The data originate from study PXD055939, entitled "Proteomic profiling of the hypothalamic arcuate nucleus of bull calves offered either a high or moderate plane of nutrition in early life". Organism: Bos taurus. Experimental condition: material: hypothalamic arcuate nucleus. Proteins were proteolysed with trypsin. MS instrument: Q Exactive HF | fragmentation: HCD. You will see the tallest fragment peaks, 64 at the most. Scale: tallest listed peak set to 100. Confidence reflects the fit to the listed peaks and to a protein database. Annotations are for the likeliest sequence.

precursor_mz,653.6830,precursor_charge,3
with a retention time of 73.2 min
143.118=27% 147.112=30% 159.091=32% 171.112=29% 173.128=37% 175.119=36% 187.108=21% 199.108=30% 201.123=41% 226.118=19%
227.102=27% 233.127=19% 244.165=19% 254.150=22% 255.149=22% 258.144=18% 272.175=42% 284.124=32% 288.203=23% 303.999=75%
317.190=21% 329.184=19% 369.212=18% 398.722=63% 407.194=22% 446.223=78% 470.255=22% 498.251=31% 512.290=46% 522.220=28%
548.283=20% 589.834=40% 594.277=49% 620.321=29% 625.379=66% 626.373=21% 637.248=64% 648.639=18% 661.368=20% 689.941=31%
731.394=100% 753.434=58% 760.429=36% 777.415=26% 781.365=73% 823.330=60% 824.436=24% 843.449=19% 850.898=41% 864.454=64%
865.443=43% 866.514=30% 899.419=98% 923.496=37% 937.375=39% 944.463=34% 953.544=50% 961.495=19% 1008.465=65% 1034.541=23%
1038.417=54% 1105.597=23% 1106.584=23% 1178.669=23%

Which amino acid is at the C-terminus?
Arginine, symbol R.

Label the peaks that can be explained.
y13++ 731.39
b8 781.37
y5 625.38
y6 753.43
y8 953.54
y4 512.29
y10++ 589.83
y1 175.12
int. PEG 284.12
b5 498.25
b2 199.11
y7 866.51
a2 171.11
y10 1178.67
int. QSL 329.18

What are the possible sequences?
TPEGLPDAPQSLQLSLHR
Confidence in the match: almost certain, 99%